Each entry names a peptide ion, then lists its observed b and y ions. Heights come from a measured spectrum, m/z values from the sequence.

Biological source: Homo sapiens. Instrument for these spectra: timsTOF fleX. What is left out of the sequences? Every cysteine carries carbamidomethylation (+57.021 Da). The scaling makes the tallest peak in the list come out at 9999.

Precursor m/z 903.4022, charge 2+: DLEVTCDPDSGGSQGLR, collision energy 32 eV
<pre>
358.161=9999 (b3)
457.229=6572 (b4)
558.277=6850 (b5)
617.337=4907 (y6)
674.358=6113 (y7)
718.308=9071 (b6)
833.335=6113 (b7)
876.417=3239 (y9)
930.387=3982 (b8)
973.470=4353 (y10)
1045.414=3610 (b9)
1088.497=5185 (y11)
1132.446=4443 (b10)
1248.527=4443 (y12)
1333.521=1944 (b13)
1349.575=6205 (y13)
1631.685=2407 (b16)
</pre>

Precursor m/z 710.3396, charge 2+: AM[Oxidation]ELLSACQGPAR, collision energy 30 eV
<pre>
343.209=8505 (y3)
574.291=8061 (b5)
661.323=5971 (b6)
688.320=8803 (y6)
759.357=5371 (y7)
846.389=3432 (y8)
892.390=9999 (b8)
959.473=3432 (y9)
1020.449=6718 (b9)
1072.557=9701 (y10)
1201.599=1642 (y11)
</pre>

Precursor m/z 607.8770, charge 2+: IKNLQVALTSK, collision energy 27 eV
<pre>
242.186=2062 (b2)
335.193=9999 (y3)
356.229=4021 (b3)
448.277=9999 (y4)
469.313=4021 (b4)
519.314=8349 (y5)
597.372=5981 (b5)
618.382=6083 (y6)
696.440=6801 (b6)
746.441=1031 (y7)
859.525=3506 (y8)
880.561=4638 (b8)
973.568=5156 (y9)
1068.641=4226 (b10)
</pre>

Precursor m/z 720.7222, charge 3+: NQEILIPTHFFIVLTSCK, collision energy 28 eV
<pre>
372.151=2373 (b3)
495.223=4238 (y4)
598.320=4746 (b5)
707.376=2712 (y6)
725.382=5590 (y12 2+)
776.930=7455 (b13 2+)
781.924=6865 (y13 2+)
838.466=5678 (y14 2+)
895.008=5849 (y15 2+)
959.529=9999 (y16 2+)
</pre>

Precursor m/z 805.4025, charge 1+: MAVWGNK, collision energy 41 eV
<pre>
203.085=4470 (b2)
261.156=9174 (y2)
302.153=7997 (b3)
318.177=7411 (y3)
488.233=7411 (b4)
504.257=9413 (y4)
545.254=5883 (b5)
603.325=9999 (y5)
659.297=5175 (b6)
674.362=9174 (y6)
</pre>

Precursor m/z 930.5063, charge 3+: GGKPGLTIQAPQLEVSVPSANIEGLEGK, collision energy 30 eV
<pre>
503.282=2303 (y5)
557.791=5966 (y11 2+)
574.825=2617 (b12 2+)
632.325=4030 (y6)
695.888=5966 (b14 2+)
700.375=2095 (y14 2+)
724.435=4606 (b8)
745.409=1413 (y7)
745.422=3820 (b15 2+)
788.938=4030 (b16 2+)
838.473=4135 (b17 2+)
859.452=2671 (y8)
886.999=2566 (b18 2+)
930.489=4660 (y9)
930.515=9999 (b19 2+)
966.033=3193 (b20 2+)
1017.521=1099 (y10)
1020.584=2566 (b11)
1114.574=995 (y11)
1144.118=2983 (b23 2+)
1213.642=2408 (y12)
1300.674=3193 (y13)
</pre>

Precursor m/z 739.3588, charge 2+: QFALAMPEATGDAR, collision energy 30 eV
<pre>
347.171=4087 (b3)
418.204=4716 (y4)
460.255=3332 (b4)
531.293=8866 (b5)
590.289=5283 (y6)
662.333=4277 (b6)
719.332=1446 (y7)
816.385=9999 (y8)
947.425=5595 (y9)
959.466=1824 (b9)
1018.462=6601 (y10)
1117.535=3020 (b11)
1131.546=3144 (y11)
1202.583=2390 (y12)
1232.562=4843 (b12)
1303.599=2075 (b13)
</pre>

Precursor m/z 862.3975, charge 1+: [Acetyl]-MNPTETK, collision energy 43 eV
<pre>
288.101=4660 (b2)
377.203=4736 (y3)
385.154=8720 (b3)
486.202=4660 (b4)
575.304=9999 (y5)
615.244=2556 (b5)
689.346=7592 (y6)
716.292=4436 (b6)
</pre>